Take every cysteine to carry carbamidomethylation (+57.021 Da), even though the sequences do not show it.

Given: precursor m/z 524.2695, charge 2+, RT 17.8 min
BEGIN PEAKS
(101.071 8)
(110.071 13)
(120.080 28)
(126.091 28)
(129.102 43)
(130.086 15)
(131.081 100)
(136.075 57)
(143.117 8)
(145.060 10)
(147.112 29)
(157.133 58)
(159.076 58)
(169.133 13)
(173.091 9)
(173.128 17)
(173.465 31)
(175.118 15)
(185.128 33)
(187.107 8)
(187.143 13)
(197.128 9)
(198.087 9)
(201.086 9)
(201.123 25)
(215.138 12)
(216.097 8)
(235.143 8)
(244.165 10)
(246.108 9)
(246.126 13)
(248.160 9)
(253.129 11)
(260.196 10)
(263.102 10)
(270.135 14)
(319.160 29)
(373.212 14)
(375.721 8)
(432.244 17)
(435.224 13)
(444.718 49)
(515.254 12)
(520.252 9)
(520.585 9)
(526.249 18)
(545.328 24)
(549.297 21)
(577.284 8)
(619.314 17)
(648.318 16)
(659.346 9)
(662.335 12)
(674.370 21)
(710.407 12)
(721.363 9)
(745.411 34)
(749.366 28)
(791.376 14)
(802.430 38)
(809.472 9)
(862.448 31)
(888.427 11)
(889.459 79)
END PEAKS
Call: SASGAELLGDK (prob. 0.99)
Modified residues: none
Theoretical neutral mass: 1046.5244 Da
Error: +0.0 ppm
Intensity explained: 38%
Bond coverage: 8 of 10
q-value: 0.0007
Precursor neutral mass: 1046.524 Da
Residues whose order the peaks leave open: S1-A2, G9-D10
Peak annotations: 129.10 -> y1-H2O; 130.09 -> y1-NH3; 131.08 -> a2; 147.11 -> y1; 159.08 -> b2; 198.09 -> ASG-H2O internal; 216.10 -> ASG internal; 246.11 -> b3; 319.16 -> y3; 432.24 -> y4; 545.33 -> y5; 674.37 -> y6; 745.41 -> y7; 802.43 -> y8; 889.46 -> y9

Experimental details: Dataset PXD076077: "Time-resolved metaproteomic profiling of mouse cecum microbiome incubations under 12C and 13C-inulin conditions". Protein digestion was performed with trypsin. Acquisition details: instrument Orbitrap Fusion, fragmentation HCD.